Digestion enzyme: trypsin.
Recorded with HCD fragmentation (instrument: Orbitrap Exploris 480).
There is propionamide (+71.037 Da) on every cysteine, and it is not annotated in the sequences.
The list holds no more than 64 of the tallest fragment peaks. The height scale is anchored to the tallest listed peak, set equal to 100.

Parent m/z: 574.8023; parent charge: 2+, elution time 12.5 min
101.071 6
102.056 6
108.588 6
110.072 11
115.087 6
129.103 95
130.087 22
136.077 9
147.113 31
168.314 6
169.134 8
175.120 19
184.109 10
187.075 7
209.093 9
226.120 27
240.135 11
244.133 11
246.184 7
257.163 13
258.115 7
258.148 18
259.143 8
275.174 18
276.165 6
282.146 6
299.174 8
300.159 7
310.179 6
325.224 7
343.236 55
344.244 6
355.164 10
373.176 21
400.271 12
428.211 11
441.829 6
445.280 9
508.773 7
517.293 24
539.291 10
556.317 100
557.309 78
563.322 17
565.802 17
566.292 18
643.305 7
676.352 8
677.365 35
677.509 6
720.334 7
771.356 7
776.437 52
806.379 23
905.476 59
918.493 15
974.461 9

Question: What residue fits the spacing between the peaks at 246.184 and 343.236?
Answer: Difference 97.052, in line with proline (P) (residue mass 97.053).

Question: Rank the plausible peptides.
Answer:
1. DKEVNGYPVK (confidence 99%)

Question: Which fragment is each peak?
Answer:
102.056: immonium E
129.103: y1-H2O
130.087: y1-NH3
136.077: immonium Y
147.113: y1
226.120: b2-H2O
240.135: internal KE-H2O
244.133: b2
246.184: y2
258.148: internal KE
325.224: y3-H2O
343.236: y3
355.164: b3-H2O
373.176: b3
508.773: y9-NH3²⁺
517.293: y9²⁺
563.322: y5
565.802: prec-H2O²⁺
566.292: prec-NH3²⁺
643.305: b6
677.365: y6
776.437: y7
806.379: b7
905.476: y8

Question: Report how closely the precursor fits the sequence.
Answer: +2.4 ppm, based on a calculated m/z of 574.8009.

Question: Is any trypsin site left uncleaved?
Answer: No cut occurred after K2, so the count is 1.